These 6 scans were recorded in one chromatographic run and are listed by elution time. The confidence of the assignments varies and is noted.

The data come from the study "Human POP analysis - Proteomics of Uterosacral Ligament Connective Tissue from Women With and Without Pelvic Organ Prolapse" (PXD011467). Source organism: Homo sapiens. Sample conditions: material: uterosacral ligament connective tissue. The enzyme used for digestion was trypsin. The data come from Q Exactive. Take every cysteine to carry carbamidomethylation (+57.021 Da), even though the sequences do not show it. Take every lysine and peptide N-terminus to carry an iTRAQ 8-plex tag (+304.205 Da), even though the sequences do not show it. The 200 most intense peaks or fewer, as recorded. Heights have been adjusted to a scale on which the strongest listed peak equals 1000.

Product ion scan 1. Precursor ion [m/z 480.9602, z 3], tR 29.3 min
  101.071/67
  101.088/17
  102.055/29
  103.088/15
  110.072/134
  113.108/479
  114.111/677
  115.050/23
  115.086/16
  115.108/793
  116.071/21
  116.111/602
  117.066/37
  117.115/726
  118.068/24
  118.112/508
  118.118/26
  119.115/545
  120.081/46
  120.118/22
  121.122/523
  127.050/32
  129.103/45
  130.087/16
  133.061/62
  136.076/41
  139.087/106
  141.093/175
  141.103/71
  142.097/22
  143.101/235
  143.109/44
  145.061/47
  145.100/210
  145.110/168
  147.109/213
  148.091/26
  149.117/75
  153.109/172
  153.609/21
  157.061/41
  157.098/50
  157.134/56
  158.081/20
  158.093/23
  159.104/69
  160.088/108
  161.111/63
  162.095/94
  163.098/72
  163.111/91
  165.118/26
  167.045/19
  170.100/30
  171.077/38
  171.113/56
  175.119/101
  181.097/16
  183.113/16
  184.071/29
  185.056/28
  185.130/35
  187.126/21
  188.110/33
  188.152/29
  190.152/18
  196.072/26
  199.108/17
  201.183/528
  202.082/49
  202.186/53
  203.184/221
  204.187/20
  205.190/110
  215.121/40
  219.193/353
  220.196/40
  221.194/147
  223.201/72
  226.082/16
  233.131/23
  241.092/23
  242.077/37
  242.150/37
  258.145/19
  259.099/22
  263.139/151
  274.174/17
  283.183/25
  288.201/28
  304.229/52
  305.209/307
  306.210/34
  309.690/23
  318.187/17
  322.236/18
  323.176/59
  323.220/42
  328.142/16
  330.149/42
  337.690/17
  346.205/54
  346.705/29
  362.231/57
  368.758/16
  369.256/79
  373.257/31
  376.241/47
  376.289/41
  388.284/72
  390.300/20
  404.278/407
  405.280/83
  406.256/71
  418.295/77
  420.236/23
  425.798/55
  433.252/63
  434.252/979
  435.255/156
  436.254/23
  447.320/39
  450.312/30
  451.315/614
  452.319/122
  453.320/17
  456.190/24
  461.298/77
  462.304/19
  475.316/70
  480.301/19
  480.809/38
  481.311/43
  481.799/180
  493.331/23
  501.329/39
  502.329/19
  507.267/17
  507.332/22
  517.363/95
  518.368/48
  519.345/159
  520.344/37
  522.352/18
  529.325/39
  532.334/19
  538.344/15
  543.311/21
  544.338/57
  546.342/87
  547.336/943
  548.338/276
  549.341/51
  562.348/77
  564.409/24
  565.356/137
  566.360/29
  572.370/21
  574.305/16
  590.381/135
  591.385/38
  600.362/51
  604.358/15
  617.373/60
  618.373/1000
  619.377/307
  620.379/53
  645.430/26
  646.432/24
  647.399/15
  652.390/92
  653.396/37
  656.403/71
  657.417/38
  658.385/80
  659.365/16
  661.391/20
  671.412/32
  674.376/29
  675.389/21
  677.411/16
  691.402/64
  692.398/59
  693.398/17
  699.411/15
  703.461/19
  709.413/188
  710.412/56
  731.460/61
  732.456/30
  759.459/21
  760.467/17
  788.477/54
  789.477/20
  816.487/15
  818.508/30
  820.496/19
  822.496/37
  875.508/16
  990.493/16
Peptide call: ELALGSNK picked at isotope +1
Certainty: confident, 99%
Interpreted peaks:
618.373 b3
434.252 b1
547.336 b2
115.108 reporter ion
117.115 reporter ion
114.111 reporter ion
451.315 y1
116.111 reporter ion
119.115 reporter ion
121.122 reporter ion
118.112 reporter ion
113.108 reporter ion
619.377 b3 isotope
305.209 tag ion
548.338 b2 isotope
709.413 y4
519.345 a2
435.255 b1 isotope
565.356 y2
590.381 a3
452.319 y1 isotope
652.390 y3
406.256 a1
691.402 y4-H2O
731.460 b4
710.412 y4 isotope
346.205 y4-H2O++
788.477 b5
620.379 b3 2nd isotope
549.341 b2 2nd isotope
600.362 b3-H2O
529.325 b2-H2O
591.385 a3 isotope
242.150 int. ALG
822.496 y5
653.396 y3 isotope
520.344 a2 isotope
306.210 tag ion isotope
102.055 Imm-E
566.360 y2 isotope
346.705 y4-H2O++ isotope
118.118 reporter ion
283.183 y2++
436.254 b1 2nd isotope
120.118 reporter ion
789.477 b5 isotope
258.145 int. LGS
703.461 a4
453.320 y1 2nd isotope
318.187 y3-NH3++
875.508 b6

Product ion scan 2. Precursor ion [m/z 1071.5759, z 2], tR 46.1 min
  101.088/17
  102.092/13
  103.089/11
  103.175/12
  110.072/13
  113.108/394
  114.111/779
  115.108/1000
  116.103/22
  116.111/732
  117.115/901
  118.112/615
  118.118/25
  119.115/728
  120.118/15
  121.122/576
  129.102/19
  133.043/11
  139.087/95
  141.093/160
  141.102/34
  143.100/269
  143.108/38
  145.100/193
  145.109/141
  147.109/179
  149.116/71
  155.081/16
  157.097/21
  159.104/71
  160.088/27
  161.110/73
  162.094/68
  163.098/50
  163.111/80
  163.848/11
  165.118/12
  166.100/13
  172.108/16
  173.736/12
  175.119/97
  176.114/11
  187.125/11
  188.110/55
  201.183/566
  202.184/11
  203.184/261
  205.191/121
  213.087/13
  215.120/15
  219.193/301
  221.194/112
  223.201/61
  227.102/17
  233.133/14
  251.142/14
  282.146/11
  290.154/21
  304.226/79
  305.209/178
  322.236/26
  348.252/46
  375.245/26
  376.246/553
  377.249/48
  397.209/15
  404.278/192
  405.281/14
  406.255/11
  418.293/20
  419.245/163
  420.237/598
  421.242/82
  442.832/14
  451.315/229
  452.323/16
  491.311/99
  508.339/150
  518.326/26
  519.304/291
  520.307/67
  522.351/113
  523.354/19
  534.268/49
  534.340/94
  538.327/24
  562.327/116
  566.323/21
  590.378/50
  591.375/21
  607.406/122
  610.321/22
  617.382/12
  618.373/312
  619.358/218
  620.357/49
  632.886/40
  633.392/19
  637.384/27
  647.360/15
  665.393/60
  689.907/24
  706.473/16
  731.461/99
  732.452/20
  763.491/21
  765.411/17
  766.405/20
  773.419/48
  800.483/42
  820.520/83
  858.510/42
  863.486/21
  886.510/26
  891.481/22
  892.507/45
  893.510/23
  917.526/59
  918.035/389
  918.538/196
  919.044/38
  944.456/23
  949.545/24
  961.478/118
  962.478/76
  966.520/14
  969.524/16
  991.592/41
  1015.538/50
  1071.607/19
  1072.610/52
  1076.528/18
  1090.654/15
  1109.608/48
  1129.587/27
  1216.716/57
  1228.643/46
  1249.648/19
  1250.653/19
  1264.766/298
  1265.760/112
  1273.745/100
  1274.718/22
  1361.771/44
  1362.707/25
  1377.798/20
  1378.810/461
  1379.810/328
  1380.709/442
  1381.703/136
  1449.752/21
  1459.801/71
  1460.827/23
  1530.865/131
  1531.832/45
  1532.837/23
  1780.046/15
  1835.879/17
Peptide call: DVVICPDASLEDAK picked at isotope +2
Certainty: confident, 99%
Interpreted peaks:
115.108 reporter ion
117.115 reporter ion
114.111 reporter ion
116.111 reporter ion
119.115 reporter ion
118.112 reporter ion
420.237 b1
121.122 reporter ion
113.108 reporter ion
618.373 b3
519.304 b2
451.315 y1
305.209 tag ion
522.351 y2
731.461 b4
491.311 a2
421.242 b1 isotope
520.307 b2 isotope
590.378 a3
637.384 y3
118.118 reporter ion
891.481 b5
116.103 reporter ion
863.486 a5
1250.653 y9 isotope
1249.648 y9
523.354 y2 isotope
120.118 reporter ion
133.043 Imm-C(cam)

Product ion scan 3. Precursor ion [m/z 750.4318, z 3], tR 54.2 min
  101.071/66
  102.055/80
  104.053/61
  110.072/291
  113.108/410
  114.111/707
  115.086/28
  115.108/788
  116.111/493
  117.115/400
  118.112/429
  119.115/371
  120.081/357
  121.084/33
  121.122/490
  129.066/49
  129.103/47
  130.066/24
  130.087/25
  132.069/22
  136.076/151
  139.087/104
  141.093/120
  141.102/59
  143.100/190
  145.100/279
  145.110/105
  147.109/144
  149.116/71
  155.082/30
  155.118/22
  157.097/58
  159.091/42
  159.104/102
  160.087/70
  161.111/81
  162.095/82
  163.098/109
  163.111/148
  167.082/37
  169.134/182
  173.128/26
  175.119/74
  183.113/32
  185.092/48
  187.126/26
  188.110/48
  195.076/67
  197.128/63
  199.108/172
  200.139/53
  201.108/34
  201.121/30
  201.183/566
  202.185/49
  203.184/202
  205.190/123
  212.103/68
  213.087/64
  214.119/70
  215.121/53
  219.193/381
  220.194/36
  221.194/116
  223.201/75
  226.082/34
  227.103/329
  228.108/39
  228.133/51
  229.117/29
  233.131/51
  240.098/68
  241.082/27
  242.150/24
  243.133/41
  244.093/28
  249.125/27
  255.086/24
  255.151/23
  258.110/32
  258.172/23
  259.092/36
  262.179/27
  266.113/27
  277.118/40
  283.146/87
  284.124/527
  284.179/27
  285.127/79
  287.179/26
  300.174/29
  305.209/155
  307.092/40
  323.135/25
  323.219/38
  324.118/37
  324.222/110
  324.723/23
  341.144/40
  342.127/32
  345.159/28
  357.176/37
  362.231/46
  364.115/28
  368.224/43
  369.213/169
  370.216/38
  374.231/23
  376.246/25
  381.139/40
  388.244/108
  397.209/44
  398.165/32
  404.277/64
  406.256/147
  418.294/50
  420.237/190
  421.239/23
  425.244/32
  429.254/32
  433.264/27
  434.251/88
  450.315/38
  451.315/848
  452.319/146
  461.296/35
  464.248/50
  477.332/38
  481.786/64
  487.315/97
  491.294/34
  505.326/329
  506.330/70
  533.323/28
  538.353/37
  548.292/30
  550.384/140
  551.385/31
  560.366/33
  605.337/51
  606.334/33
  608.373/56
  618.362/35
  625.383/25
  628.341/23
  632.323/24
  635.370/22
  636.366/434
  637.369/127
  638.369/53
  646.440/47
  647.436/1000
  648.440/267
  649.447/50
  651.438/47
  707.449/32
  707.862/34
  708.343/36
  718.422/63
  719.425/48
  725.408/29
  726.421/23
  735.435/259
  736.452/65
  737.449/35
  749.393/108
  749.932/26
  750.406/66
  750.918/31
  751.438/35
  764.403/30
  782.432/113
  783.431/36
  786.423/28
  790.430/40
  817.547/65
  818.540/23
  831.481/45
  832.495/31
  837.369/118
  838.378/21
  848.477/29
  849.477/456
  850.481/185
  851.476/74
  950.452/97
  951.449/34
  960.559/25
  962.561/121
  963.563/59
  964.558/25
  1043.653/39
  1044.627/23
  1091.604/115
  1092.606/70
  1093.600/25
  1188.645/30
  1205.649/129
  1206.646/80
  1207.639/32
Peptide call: TVMVNIENPEGIPVK picked at isotope +1
Certainty: confident, 99%
Interpreted peaks:
647.436 y3
451.315 y1
115.108 reporter ion
114.111 reporter ion
284.124 int. PEG
116.111 reporter ion
121.122 reporter ion
849.477 b5
636.366 b3
118.112 reporter ion
113.108 reporter ion
117.115 reporter ion
119.115 reporter ion
505.326 b2
648.440 y3 isotope
735.435 b4
850.481 b5 isotope
305.209 tag ion
406.256 b1
452.319 y1 isotope
550.384 y2
1205.649 b8
637.369 b3 isotope
962.561 b6
1091.604 b7
324.222 y3++
487.315 b2-H2O
102.055 Imm-E
1206.646 b8 isotope
285.127 int. PEG isotope
851.476 b5 2nd isotope
506.330 b2 isotope
1092.606 b7 isotope
817.547 y5
104.053 Imm-M
963.563 b6 isotope
608.373 a3
638.369 b3 2nd isotope
649.447 y3 2nd isotope
397.209 int. PEGI
341.144 int. ENP
477.332 a2
357.176 int. NIE
618.362 b3-H2O
398.165 int. NPEG
1207.639 b8 2nd isotope
551.385 y2 isotope
345.159 int. MVN
266.113 int. PEG-H2O
964.558 b6 2nd isotope
323.135 int. ENP-H2O
1093.600 b7 2nd isotope
324.723 y3++ isotope

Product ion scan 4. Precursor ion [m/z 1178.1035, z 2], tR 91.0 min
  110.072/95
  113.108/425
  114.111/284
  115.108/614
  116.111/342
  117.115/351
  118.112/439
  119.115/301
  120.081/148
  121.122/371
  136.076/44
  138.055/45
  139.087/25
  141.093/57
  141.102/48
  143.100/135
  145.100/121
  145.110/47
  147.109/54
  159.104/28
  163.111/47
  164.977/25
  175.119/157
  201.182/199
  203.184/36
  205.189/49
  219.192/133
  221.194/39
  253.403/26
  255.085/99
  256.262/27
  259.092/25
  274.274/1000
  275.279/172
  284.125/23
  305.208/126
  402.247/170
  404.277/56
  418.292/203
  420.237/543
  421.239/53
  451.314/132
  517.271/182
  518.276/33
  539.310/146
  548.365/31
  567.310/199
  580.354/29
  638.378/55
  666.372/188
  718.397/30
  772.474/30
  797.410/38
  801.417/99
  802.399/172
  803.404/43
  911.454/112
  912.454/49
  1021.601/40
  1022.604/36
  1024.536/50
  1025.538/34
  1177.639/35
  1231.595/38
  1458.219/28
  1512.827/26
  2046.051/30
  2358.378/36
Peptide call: DFVMNLVNSLDIGN[Deamidated]DNIR picked at isotope +1
Certainty: likely, 80%
Close rivals: DFVMNLVN[Deamidated]SLDIGNDNIR picked at isotope +1 (unlikely, 10%)
Interpreted peaks (best match):
115.108 reporter ion
420.237 b1
118.112 reporter ion
113.108 reporter ion
121.122 reporter ion
117.115 reporter ion
116.111 reporter ion
119.115 reporter ion
114.111 reporter ion
567.310 b2
666.372 b3
517.271 y4
802.399 y7
402.247 y3
175.119 y1
539.310 a2
305.208 tag ion
911.454 b5
638.378 a3
421.239 b1 isotope
1024.536 b6
912.454 b5 isotope
803.404 y7 isotope
1231.595 y11
797.410 b4
1025.538 b6 isotope
518.276 y4 isotope

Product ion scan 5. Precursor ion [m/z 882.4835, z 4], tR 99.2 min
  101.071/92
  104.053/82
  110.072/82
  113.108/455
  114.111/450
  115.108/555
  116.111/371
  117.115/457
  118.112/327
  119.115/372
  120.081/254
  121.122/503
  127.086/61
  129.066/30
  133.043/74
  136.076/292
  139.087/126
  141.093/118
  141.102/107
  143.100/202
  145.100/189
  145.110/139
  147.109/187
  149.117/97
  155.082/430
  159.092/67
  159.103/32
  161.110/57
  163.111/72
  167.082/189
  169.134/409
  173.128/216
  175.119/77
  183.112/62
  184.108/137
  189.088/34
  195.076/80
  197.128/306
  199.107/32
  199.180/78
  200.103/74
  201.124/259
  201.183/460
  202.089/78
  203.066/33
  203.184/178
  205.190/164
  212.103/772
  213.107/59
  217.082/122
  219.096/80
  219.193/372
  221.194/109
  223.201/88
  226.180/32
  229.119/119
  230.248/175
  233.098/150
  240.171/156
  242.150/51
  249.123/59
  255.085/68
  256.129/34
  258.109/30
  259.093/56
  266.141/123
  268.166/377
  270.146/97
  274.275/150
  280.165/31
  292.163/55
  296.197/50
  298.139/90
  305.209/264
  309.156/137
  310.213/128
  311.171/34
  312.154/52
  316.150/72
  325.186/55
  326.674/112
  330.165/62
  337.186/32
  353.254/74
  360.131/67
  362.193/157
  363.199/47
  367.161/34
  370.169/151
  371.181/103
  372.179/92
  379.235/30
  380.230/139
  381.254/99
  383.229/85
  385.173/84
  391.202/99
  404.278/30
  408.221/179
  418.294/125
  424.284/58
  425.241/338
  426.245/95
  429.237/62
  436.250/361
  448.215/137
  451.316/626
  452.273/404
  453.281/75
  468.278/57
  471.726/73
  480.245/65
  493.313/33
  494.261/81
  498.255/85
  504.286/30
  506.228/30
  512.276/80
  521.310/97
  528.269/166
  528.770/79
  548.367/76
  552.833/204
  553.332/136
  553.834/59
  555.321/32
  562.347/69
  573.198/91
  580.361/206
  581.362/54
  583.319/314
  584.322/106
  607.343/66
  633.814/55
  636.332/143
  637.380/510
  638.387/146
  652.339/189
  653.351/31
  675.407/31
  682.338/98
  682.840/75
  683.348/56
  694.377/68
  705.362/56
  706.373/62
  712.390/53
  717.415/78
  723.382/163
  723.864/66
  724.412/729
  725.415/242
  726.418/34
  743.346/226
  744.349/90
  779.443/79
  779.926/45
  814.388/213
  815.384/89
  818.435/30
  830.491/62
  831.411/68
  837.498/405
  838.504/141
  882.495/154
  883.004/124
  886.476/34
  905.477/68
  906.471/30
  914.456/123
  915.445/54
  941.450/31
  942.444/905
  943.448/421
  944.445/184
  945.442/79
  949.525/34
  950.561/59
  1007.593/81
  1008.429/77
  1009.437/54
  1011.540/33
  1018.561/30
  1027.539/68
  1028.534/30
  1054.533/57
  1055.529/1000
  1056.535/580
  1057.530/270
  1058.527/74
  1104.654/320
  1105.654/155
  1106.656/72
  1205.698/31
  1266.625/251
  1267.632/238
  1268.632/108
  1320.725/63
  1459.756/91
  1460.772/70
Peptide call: FMCAQLPNPVLDSISIIDTPGILSGEK picked at isotope +3
Certainty: confident, 99%
Interpreted peaks:
1055.529 b6
942.444 b5
724.412 y4
451.316 y1
1056.535 b6 isotope
115.108 reporter ion
637.380 y3
121.122 reporter ion
117.115 reporter ion
113.108 reporter ion
114.111 reporter ion
943.448 b5 isotope
837.498 y5
268.166 int. PGI
119.115 reporter ion
116.111 reporter ion
425.241 int. PVLD
118.112 reporter ion
1104.654 y8
583.319 b2
1057.530 b6 2nd isotope
305.209 tag ion
1266.625 b8
725.415 y4 isotope
1267.632 b8 isotope
743.346 b3
814.388 b4
580.361 y2
552.833 y8++
944.445 b5 2nd isotope
408.221 int. PNPV
1105.654 y8 isotope
638.387 y3 isotope
636.332 int. PNPVLD
838.504 y5 isotope
309.156 int. PNP
553.332 y8++ isotope
310.213 int. PVL
914.456 a5
1268.632 b8 2nd isotope
584.322 b2 isotope
521.310 int. PNPVL
426.245 int. PVLD isotope
101.071 Imm-Q
298.139 int. LDS-H2O
744.349 b3 isotope
815.384 b4 isotope
104.053 Imm-M
1007.593 y7
945.442 b5 3rd isotope
717.415 y11++
133.043 Imm-C(cam)
1058.527 b6 3rd isotope
316.150 int. LDS
1106.656 y8 2nd isotope
562.347 y2-H2O
1027.539 a6
360.131 int. CAQ
1320.725 y10
429.237 int. LDSI
330.165 int. IDT
553.834 y8++ 2nd isotope
424.284 a1
468.278 int. PGILS
325.186 int. LPN
581.362 y2 isotope
312.154 int. IDT-H2O
311.171 int. NPV
256.129 int. TPG
726.418 y4 2nd isotope
555.321 a2
1205.698 y9
1028.534 a6 isotope

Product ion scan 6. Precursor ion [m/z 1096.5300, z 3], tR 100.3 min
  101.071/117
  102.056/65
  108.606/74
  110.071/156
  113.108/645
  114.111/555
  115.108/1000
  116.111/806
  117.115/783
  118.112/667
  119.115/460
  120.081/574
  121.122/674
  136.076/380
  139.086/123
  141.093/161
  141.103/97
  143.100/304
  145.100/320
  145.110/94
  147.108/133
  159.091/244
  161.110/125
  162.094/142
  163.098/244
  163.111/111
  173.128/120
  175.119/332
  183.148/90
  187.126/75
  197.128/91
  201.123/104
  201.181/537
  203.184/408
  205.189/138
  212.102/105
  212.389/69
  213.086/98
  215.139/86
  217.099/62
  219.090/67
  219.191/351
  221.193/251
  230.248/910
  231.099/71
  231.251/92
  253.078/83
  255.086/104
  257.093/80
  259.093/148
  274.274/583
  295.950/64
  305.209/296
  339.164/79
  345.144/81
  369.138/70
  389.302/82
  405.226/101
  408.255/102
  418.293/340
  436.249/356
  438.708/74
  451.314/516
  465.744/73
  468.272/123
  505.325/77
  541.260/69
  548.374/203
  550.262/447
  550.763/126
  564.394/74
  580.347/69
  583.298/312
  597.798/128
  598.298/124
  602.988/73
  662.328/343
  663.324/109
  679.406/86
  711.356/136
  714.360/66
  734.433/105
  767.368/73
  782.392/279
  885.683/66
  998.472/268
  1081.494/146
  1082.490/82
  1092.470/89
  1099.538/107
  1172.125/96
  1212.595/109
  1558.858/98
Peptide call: YDQATDTILTVTENIFSSM[Oxidation]GDAGEMVR picked at isotope +3
Certainty: probable, 85%
Interpreted peaks:
115.108 reporter ion
116.111 reporter ion
117.115 reporter ion
121.122 reporter ion
118.112 reporter ion
113.108 reporter ion
114.111 reporter ion
119.115 reporter ion
136.076 Imm-Y
662.328 y6
175.119 y1
583.298 b2
305.209 tag ion
782.392 b4
998.472 b6
1081.494 b7-H2O
711.356 b3
468.272 b1
101.071 Imm-Q
1212.595 b8
405.226 y3
1082.490 b7-H2O isotope
102.056 Imm-E